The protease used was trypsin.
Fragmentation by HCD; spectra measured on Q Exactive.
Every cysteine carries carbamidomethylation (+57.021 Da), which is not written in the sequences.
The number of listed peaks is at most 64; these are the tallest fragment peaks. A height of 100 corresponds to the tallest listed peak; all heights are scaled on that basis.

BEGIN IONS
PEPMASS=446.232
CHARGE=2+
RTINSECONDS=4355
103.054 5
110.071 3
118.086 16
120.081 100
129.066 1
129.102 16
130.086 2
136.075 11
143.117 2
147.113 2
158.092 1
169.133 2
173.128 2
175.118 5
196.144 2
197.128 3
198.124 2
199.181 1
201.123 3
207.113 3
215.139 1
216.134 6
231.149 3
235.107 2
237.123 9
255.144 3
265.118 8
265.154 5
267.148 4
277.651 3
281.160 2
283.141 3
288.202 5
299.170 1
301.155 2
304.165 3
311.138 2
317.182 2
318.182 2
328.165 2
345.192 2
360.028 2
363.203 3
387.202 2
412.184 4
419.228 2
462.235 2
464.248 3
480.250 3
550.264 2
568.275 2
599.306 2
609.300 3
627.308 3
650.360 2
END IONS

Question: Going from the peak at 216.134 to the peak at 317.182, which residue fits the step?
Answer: Between the peaks lies a gap of 101.048, matching threonine (T), for which the residue mass is 101.048.

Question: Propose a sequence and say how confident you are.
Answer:
- SKTYFFV (confidence 0.95)

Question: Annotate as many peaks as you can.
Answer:
y1+: 118.086
imm(F): 120.081
imm(Y): 136.075
b2-H2O+: 198.124
b2+: 216.134
internal-TY-CO: 237.123
internal-TY: 265.118
y2+: 265.154
internal-YF-CO: 283.141
b3-H2O+: 299.170
internal-YF: 311.138
b3+: 317.182
internal-TYF: 412.184
b4-H2O+: 462.235
b4+: 480.250
b5-H2O+: 609.300
b5+: 627.308

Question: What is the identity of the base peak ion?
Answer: For m/z 120.081, the assignment is imm(F): the immonium ion of phenylalanine.